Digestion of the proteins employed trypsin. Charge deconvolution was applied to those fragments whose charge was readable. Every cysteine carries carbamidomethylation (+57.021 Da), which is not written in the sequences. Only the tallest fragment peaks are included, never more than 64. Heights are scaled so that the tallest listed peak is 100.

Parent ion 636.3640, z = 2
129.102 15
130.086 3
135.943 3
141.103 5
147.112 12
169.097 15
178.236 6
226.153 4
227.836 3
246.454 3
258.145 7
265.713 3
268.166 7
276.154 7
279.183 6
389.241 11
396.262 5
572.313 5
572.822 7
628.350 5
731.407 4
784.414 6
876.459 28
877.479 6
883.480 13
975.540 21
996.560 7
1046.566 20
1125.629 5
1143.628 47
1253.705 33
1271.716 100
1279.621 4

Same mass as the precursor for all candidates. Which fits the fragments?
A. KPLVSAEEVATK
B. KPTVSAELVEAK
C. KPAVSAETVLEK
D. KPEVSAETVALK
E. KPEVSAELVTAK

KPAVSAETVLEK (C). Count the b and y ions that match: 6 for A, 6 for B, 14 for C, 6 for D and 6 for E.

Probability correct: 99%
Marked peaks: 147.112: y1, 276.154: y2, 389.241: y3, 876.459: y8, 975.540: y9, 1046.566: y10, 1143.628: y11, 572.313: y11 2+, 226.153: b2, 396.262: b4, 784.414: b8, 883.480: b9, 996.560: b10, 1125.629: b11, 129.102: y1-H2O, 130.086: y1-NH3, 258.145: y2-H2O, 279.183: b3-H2O, 1271.716: p, 141.103: int. PA-CO, 169.097: int. PA, 268.166: int. PAV